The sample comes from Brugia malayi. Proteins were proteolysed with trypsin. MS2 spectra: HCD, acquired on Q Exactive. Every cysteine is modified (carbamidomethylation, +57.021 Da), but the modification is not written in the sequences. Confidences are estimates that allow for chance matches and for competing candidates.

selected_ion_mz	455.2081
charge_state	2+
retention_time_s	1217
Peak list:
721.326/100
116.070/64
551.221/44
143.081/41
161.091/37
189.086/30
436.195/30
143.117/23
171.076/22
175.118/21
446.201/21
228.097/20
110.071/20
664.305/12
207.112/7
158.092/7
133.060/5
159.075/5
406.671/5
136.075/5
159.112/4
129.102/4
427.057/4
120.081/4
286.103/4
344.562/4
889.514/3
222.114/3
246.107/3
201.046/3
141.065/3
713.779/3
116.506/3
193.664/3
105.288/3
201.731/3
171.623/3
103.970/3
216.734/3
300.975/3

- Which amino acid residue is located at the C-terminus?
  The residue is arginine (R).

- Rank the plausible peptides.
  STGLDCTR (confidence 99%)

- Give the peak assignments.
  721.326: y6+; 551.221: y4+; 161.091: a2+; 189.086: b2+; 436.195: y3+; 171.076: b2-H2O+; 175.118: y1+; 446.201: precursor-H2O++; 228.097: b3-H2O+; 664.305: y5+; 158.092: y1-NH3+; 159.075: internal-TG; 246.107: b3+; 141.065: internal-TG-H2O

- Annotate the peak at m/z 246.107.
  The signal at m/z 246.107 corresponds to b3+, namely the first 3 residues (STG), charge 1+.

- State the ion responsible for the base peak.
  The m/z 721.326 peak is y6+, meaning the last 6 residues (GLDCTR), charge 1+.

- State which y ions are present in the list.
  y1, y3, y4, y5 and y6.

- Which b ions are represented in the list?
  b2 and b3.